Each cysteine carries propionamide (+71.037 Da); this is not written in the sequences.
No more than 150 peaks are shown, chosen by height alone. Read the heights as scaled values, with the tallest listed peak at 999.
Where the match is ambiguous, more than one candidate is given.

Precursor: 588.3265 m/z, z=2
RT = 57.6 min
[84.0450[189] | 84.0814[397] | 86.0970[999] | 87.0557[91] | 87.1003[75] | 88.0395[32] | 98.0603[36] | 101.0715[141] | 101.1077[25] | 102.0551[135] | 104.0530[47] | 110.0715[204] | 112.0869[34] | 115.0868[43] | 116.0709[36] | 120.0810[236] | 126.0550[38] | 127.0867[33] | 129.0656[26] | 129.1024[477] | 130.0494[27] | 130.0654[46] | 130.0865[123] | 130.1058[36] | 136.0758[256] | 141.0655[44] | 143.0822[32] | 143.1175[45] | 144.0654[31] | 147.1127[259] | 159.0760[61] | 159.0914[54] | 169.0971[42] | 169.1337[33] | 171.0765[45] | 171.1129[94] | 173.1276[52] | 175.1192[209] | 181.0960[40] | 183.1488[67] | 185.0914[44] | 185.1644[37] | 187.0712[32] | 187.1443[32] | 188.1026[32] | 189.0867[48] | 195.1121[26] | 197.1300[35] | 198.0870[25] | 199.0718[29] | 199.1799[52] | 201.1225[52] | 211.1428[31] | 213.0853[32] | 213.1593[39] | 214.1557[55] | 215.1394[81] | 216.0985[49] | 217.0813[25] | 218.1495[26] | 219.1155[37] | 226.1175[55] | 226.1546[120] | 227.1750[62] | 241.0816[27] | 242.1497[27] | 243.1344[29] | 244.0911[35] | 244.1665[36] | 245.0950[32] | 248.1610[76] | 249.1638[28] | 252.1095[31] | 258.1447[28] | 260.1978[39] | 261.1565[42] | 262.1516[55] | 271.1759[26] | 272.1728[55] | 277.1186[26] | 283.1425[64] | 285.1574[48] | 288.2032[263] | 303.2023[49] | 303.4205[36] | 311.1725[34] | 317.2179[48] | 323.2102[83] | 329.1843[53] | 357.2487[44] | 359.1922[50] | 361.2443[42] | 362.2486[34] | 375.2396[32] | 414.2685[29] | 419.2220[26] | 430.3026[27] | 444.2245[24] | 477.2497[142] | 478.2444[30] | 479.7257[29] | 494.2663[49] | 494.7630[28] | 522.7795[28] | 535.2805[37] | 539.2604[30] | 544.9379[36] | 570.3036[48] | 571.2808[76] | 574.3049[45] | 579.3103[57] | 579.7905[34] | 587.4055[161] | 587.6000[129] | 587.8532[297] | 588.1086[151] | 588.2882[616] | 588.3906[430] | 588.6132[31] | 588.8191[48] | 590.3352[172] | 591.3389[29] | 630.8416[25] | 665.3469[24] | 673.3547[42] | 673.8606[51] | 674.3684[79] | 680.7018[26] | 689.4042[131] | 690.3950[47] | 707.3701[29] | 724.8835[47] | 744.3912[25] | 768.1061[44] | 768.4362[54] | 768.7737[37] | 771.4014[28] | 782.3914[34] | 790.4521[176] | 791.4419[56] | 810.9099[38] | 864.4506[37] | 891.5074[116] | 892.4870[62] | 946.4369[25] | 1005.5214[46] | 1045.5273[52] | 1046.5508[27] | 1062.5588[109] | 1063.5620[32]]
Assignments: 86.0970 (L/I immonium) | 129.1024 (y1-H2O) | 84.0814 (K-NH3 immonium) | 147.1127 (y1) | 790.4521 (y7) | 590.3352 (y5) | 477.2497 (y4) | 689.4042 (y6) | 130.0865 (y1-NH3) | 891.5074 (y8) | 1062.5588 (y10) | 171.1129 (b2) | 87.0557 (N immonium) | 87.1003 (L/I immonium isotope) | 1045.5273 (y10-NH3) | 303.2023 (y3) | 494.2663 (y9-H2O(2+)) | 285.1574 (b3) | 143.1175 (a2) | 1063.5620 (y10 isotope) | 591.3389 (y5 isotope) | 522.7795 (y10-H2O(2+)) | 101.1077 (K immonium)
Best candidate: LGNTTVICGVK, 0.99
Mods: only the fixed ones
Molecular formula: C50H90N14O16S
Matched intensity: 32%
Bonds covered: 9 of 10
Protein's organism: Homo sapiens
Residues the ladder does not order: G9-V10

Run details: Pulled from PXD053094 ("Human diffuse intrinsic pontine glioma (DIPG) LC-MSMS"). The sample was taken from Homo sapiens. Conditions of this sample: material: anti-Flag immunoprecipitate from whole-cell lysate; extract: Flag affinity pull-down, SDS-PAGE gel bands. Proteolysis was carried out with trypsin. Measured on Q Exactive HF (HCD).